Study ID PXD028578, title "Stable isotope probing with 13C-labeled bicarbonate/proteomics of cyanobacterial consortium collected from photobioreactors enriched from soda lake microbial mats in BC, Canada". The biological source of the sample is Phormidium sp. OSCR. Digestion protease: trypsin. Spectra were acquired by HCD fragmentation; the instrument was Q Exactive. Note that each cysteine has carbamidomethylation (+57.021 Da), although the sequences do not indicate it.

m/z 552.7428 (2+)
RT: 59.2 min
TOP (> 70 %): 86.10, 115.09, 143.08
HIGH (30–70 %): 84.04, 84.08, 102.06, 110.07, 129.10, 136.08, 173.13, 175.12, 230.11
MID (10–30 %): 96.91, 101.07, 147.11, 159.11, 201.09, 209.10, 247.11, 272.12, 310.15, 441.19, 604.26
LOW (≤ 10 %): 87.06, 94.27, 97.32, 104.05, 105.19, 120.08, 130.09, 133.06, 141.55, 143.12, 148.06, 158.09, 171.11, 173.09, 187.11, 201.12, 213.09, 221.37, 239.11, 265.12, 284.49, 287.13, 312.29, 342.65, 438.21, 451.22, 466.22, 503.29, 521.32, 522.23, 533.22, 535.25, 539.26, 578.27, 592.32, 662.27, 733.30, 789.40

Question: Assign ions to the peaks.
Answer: [(133.06, "y1+"), (230.11, "y2+"), (438.21, "y4+"), (539.26, "y5+"), (143.08, "b2+"), (272.12, "b3+"), (213.09, "y2-NH3+"), (522.23, "y5-NH3+"), (115.09, "a2+"), (310.15, "internal-THA"), (441.19, "internal-MTHA"), (533.22, "internal-YMTH"), (84.04, "immonium E-H2O"), (87.06, "immonium N"), (102.06, "immonium E"), (104.05, "immonium M"), (110.07, "immonium H"), (136.08, "immonium Y")]

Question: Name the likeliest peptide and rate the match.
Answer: {"AAEYMTHAPN": "99%"}

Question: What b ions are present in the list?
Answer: b2 and b3.

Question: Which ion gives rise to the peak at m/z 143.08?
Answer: For m/z 143.08, the assignment is b2+: the first 2 residues (AA), charge 1+.

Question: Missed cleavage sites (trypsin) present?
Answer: There are none.

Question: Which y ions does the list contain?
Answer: y1, y2, y4 and y5.